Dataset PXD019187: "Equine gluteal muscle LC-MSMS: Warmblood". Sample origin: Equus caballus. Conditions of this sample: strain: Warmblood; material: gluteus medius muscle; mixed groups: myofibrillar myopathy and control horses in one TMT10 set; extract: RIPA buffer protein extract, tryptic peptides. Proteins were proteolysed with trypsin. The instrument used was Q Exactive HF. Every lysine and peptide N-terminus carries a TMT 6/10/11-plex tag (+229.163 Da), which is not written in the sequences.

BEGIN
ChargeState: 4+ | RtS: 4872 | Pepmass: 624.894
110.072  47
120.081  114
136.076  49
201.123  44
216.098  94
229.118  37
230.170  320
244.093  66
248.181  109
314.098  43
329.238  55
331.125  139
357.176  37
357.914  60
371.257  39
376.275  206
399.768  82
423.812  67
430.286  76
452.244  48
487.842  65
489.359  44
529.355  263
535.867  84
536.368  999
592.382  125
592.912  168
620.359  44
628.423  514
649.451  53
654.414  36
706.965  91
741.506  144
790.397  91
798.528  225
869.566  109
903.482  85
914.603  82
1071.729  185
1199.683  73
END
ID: VTVVLGASQDIIPQLKK, 0.99
PTMs: only the fixed ones
Theoretical neutral mass: 2495.5659 Da
Backbone bonds with an ion: 14 of 16
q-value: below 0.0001
Annotation: int(TV) 201.123 | int(SQ) 216.098 | int(DI) 229.118 | intact tag 230.170 | int(QD) 244.093 | b1 329.238 | int(SQD) 331.125 | int(QDI) 357.176 | y5 3+ 357.914 | y1 376.275 | y3 2+ 423.812 | b2 430.286 | y4 2+ 487.842 | b3 529.355 | y5 2+ 536.368 | y6 2+ 592.912 | b4 628.423 | y7 2+ 649.451 | y8 2+ 706.965 | b5 741.506 | b6 798.528 | b7 869.566 | y5 1071.729 | b10 1199.683